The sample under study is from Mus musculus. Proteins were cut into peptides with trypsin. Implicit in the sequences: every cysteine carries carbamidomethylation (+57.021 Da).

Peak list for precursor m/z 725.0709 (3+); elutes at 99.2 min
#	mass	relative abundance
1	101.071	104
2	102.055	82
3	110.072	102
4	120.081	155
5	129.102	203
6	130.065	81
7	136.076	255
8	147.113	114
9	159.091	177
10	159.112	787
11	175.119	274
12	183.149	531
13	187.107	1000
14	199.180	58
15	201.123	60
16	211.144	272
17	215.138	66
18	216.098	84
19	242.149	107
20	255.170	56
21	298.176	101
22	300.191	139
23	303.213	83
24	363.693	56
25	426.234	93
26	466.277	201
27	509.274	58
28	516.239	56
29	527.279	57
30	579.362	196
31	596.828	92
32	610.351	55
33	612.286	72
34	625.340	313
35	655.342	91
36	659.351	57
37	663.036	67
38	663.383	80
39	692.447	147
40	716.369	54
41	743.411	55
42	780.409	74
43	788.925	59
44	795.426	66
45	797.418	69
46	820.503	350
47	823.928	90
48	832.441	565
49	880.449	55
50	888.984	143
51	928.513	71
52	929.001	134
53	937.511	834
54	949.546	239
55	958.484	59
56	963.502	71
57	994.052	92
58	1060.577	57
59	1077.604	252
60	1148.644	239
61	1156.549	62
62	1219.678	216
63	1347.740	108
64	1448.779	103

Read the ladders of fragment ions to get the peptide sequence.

The precursor is at m/z 725.0709, its charge is 3+, and its neutral mass is 2172.191 Da.

Beginning at water plus a proton (19.018), read the y ions from the C-terminus:
y1 175.119: +156.101 = R
y2 303.213: +128.094 = K
y3 466.277: +163.064 = Y
y4 579.362: +113.085 = L/I
y5 692.447: +113.085 = L/I
y? 820.503: +128.056 = possibly Q, or A + G
y? 949.546: +129.043 = E
y? 1077.604: +128.058 = Q
y? 1148.644: +71.040 = A
y? 1219.678: +71.034 = A
y? 1347.740: +128.062 = Q
y? 1448.779: +101.039 = T
Going from the last y ion to the whole peptide (MH+): 724.42 = a stretch that the mass alone does not identify

b ions: N-terminus first, starting mass one proton (1.007):
b2 187.107: +186.100 = possibly S + V
b3 300.191: +113.084 = L/I

b 300.191 plus y 1448.779 differs from the neutral mass plus two protons by 425.24 = a stretch that the mass alone does not identify

That gives [gap 186.100]L[gap 425.24]TQAAQE[gap 128.056]LLYKR; these steps do not settle the rest. L = Leu or Ile.

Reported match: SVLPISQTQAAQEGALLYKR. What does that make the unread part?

SV accounts for the 186.100 gap (calc. 186.100).
PISQ accounts for the 425.24 gap (calc. 425.227).
GA accounts for the 128.056 gap (calc. 128.059).
The peptide's calculated mass is 2172.190 Da.

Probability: 99%
Identified fragments: 101.07 [Q immonium], 102.06 [E immonium], 136.08 [Y immonium], 159.11 [a2], 175.12 [y1], 183.15 [int(LP-CO)], 187.11 [b2], 201.12 [int(IS)], 211.14 [int(LP)], 216.10 [int(SQ)], 242.15 [int(GAL)], 298.18 [int(PIS)], 300.19 [b3], 303.21 [y2], 426.23 [int(PISQ)], 466.28 [y3], 527.28 [int(PISQT)], 579.36 [y4], 625.34 [y17³⁺], 655.34 [int(PISQTQ)], 663.04 [y18³⁺], 692.45 [y5], 780.41 [y14-NH3²⁺], 788.93 [y14²⁺], 820.50 [y7], 823.93 [y15-NH3²⁺], 832.44 [y15²⁺], 888.98 [y16²⁺], 928.51 [y17-H2O²⁺], 929.00 [y17-NH3²⁺], 937.51 [y17²⁺], 949.55 [y8], 994.05 [y18²⁺], 1060.58 [y9-NH3], 1077.60 [y9], 1148.64 [y10], 1219.68 [y11], 1347.74 [y12], 1448.78 [y13]